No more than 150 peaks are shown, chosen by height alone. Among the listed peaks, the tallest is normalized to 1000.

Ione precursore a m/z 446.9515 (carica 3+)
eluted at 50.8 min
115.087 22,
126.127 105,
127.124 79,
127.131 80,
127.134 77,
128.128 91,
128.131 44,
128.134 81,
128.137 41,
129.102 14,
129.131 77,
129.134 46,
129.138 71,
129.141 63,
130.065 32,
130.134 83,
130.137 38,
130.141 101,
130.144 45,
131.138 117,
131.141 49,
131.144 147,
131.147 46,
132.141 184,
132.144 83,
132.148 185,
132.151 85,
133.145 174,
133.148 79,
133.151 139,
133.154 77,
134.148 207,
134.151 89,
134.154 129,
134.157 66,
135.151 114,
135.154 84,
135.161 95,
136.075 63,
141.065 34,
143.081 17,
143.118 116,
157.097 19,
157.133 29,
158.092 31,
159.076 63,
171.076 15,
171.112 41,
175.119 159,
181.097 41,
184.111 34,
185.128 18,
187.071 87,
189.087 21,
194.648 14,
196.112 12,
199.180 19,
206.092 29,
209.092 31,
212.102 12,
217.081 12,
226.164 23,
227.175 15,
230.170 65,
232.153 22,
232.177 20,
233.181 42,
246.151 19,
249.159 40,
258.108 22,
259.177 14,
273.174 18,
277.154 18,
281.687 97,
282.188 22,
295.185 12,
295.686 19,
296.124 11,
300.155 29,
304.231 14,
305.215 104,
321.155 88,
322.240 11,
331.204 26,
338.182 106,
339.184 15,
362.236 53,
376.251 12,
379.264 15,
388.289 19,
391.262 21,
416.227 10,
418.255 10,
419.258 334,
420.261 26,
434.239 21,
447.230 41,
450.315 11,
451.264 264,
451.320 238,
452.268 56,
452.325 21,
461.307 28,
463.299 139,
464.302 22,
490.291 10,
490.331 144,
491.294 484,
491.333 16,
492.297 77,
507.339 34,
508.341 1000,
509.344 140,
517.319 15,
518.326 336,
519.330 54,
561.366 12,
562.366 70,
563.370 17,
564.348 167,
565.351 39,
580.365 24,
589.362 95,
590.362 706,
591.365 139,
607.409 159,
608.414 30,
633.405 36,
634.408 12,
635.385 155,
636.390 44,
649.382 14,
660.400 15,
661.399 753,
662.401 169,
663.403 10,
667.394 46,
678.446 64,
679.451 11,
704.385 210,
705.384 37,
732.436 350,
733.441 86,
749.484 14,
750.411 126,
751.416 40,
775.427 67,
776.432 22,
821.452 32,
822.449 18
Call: (tmtpro)-WVAAVGK(tmtpro) - 99%
Formula: C51[13C]14H105N11[15N]4O14; Calculated mass: 1337.8317 Da; Error: +0.8 ppm; Matched intensity: 68%; Protein's organism: Homo sapiens; Observed mass: 1337.833 Da; Residues the ladder does not order: none
Peak annotations: 115.087 [int. AA-28], 126.127 [reporter ion], 127.124 [reporter ion], 127.131 [reporter ion], 127.134 [reporter ion], 128.128 [reporter ion], 128.131 [reporter ion], 128.134 [reporter ion], 128.137 [reporter ion], 129.102 [int. VG-28], 129.131 [reporter ion], 129.134 [reporter ion], 129.138 [reporter ion], 129.141 [reporter ion], 130.134 [reporter ion], 130.137 [reporter ion], 130.141 [reporter ion], 130.144 [reporter ion], 131.138 [reporter ion], 131.141 [reporter ion], 131.144 [reporter ion], 131.147 [reporter ion], 132.141 [reporter ion], 132.144 [reporter ion], 132.148 [reporter ion], 132.151 [reporter ion], 133.145 [reporter ion], 133.148 [reporter ion], 133.151 [reporter ion], 133.154 [reporter ion], 134.148 [reporter ion], 134.151 [reporter ion], 134.154 [reporter ion], 134.157 [reporter ion], 135.151 [reporter ion], 135.154 [reporter ion], 135.161 [reporter ion], 143.081 [int. AA], 143.118 [int. VA-28], 157.097 [int. VG], 171.112 [int. VA], 226.164 [y1^2], 305.215 [intact tag], 451.320 [y1], 452.325 [y1 13C], 463.299 [a1], 464.302 [a1 13C], 490.331 [y2-18], 491.294 [b1], 491.333 [y2-18 13C], 492.297 [b1 13C], 508.341 [y2], 509.344 [y2 13C], 562.366 [a2], 563.370 [a2 13C], 590.362 [b2], 591.365 [b2 13C], 607.409 [y3], 608.414 [y3 13C], 633.405 [a3], 634.408 [a3 13C], 661.399 [b3], 662.401 [b3 13C], 663.403 [b3 13C2], 678.446 [y4], 679.451 [y4 13C], 732.436 [b4], 733.441 [b4 13C], 749.484 [y5]

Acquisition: The sample derives from Homo sapiens. Sample details: material: cells. The proteins were cleaved with trypsin. Ions fragmented via HCD.